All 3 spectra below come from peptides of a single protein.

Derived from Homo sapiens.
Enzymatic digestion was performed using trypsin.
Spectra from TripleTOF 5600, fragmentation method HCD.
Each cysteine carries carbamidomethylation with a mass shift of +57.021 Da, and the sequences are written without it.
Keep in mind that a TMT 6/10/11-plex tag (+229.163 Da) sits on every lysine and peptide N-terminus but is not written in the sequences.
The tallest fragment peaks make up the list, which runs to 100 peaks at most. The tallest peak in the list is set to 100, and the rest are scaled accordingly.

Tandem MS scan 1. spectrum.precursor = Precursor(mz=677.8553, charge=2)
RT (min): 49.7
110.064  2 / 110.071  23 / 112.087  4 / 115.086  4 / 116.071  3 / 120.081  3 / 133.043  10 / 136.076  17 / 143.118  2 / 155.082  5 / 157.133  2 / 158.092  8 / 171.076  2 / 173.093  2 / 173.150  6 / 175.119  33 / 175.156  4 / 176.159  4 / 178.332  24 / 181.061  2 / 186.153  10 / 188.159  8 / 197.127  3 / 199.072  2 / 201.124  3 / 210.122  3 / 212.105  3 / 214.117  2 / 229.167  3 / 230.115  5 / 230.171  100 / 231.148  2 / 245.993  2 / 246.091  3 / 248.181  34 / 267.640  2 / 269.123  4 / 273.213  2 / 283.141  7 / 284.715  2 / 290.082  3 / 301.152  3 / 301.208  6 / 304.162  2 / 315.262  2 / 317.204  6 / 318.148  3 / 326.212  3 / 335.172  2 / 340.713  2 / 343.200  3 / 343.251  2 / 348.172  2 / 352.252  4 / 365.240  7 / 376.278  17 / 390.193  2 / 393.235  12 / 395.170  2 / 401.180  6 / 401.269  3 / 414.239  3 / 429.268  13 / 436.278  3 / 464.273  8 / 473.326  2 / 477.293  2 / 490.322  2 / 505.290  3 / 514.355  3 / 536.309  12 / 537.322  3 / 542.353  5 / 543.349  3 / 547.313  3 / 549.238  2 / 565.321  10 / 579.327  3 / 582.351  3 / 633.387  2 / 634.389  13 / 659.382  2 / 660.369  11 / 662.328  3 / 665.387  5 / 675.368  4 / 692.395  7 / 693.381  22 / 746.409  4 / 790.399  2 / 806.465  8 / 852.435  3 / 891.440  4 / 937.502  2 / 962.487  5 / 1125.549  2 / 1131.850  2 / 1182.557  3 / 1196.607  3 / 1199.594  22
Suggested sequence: YATQLMNER (99%)
Interpreted peaks:
ion	m/z
Imm-R-NH3	112.087
Imm-Y	136.076
y(1)-NH3	158.092
y(1)	175.119
tag ion	230.171
internal ATQ-H2O	283.141
internal ATQ	301.152
y(2)	304.162
internal TQL	343.200
a(1)	365.240
b(1)	393.235
y(3)-NH3	401.180
internal ATQL	414.239
a(2)	436.278
b(2)	464.273
a(3)	537.322
b(3)-H2O	547.313
y(4)	549.238
b(3)	565.321
y(5)	662.328
a(4)	665.387
b(4)-H2O	675.368
b(4)	693.381
y(6)	790.399
b(5)	806.465
y(7)	891.440
b(6)	937.502
y(8)	962.487

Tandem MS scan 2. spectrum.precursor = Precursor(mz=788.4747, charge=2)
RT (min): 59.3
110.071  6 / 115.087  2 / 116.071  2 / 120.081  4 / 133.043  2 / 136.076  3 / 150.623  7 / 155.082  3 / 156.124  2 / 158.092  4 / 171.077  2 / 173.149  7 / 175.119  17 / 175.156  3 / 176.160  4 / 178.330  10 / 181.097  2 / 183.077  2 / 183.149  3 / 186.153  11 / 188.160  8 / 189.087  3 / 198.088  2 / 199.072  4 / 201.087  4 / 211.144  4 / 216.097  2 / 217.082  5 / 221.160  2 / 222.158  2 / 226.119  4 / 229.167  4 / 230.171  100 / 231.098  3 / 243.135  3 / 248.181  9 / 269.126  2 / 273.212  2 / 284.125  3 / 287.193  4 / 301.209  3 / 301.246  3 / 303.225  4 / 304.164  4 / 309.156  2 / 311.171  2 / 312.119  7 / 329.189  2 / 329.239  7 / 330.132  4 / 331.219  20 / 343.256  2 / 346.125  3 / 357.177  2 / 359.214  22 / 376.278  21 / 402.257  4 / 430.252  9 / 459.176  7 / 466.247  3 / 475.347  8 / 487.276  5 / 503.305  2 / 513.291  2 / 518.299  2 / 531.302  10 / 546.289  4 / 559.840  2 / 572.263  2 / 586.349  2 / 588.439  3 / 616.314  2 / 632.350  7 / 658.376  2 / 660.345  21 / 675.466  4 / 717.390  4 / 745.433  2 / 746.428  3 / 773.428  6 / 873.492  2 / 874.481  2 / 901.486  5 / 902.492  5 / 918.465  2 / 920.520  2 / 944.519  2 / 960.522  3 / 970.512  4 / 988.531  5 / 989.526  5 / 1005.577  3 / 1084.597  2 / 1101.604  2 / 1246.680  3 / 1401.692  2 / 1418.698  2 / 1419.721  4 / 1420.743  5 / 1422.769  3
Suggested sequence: EATELQSIVK (99%)
Interpreted peaks:
ion	m/z
tag ion	230.171
a(1)	331.219
b(1)	359.214
y(1)	376.278
b(2)	430.252
y(2)	475.347
a(3)	503.305
b(3)-H2O	513.291
b(3)	531.302
a(4)	632.350
b(4)	660.345
y(4)	675.466
a(5)	745.433
b(5)	773.428
a(6)	873.492
b(6)	901.486
b(6) iso1	902.492
b(7)-H2O	970.512
b(8)	1101.604

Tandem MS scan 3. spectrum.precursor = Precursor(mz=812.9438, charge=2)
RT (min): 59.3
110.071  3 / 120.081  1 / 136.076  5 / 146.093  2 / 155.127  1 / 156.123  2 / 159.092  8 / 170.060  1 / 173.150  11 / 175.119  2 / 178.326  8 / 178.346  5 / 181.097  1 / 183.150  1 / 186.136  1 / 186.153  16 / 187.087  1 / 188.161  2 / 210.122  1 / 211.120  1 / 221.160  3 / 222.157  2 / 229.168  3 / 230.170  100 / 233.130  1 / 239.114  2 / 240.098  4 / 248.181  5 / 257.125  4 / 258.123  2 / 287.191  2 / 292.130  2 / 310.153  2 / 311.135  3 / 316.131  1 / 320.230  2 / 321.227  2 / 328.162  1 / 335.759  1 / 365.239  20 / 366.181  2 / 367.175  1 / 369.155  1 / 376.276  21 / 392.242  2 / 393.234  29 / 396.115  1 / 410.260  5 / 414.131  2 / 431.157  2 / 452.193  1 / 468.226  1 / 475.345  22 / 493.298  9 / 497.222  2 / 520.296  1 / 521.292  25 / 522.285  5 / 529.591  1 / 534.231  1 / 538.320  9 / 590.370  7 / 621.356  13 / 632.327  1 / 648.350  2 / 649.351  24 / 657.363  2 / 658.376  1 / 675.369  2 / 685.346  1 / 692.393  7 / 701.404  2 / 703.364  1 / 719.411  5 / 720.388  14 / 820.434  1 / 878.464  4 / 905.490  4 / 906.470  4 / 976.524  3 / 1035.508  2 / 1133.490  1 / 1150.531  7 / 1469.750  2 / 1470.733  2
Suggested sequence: YQQAWEDVK (99%)
Interpreted peaks:
ion	m/z
Imm-Y	136.076
Imm-W	159.092
tag ion	230.170
internal QQ	257.125
internal AW	258.123
internal WE	316.131
internal QQA	328.162
a(1)	365.239
y(1)	376.276
b(1)	393.234
internal WED	431.157
y(2)	475.345
a(2)	493.298
b(2)	521.292
y(3)	590.370
a(3)	621.356
b(3)-NH3	632.327
b(3)	649.351
a(4)	692.393
y(4)-H2O	701.404
b(4)-NH3	703.364
y(4)	719.411
b(4)	720.388
y(5)	905.490
b(5)	906.470
y(6)	976.524
b(6)	1035.508
b(7)	1150.531

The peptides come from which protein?
Nebulin (NEB, P20929).